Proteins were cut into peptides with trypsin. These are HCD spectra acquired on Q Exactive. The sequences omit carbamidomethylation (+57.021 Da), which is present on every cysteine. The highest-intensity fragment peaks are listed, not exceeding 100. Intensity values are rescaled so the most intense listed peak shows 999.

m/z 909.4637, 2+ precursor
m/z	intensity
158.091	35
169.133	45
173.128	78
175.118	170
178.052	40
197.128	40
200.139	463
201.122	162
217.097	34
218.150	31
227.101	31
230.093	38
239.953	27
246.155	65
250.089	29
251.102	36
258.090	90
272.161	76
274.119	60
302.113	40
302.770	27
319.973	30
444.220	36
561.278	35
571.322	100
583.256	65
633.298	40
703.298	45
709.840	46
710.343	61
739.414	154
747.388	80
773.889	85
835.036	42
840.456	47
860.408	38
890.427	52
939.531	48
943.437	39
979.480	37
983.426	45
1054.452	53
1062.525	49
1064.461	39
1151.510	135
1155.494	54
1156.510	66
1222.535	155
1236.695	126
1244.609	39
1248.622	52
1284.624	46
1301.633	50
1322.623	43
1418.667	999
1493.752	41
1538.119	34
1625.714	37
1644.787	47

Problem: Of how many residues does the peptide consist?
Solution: Its length is 17 residues.

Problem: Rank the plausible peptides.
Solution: TVAKPVASSSPWYGPDR (0.99)

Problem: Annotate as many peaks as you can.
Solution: y1-NH3 158.091; int. PV-CO 169.133; a2 173.128; y1 175.118; int. PV 197.128; int. AK 200.139; b2 201.122; b3 272.161; y4 444.220; y13^2+ 709.840; y13^2+ isotope 710.343; y14^2+ 773.889; y7 890.427; y9 1064.461; y10 1151.510; y11 1222.535; y13 1418.667

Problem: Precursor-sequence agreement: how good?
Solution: Calculated m/z: 909.4627; error: +1.1 ppm.

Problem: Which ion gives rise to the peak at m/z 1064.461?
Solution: m/z 1064.461 is assigned as y9, that is, the last 9 residues (SSPWYGPDR), charge 1+.

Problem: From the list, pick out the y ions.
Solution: y1, y4, y7, y9, y10, y11, y13 and y14.

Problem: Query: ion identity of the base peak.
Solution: The annotation at m/z 1418.667 is y13, which stands for the last 13 residues (PVASSSPWYGPDR), charge 1+.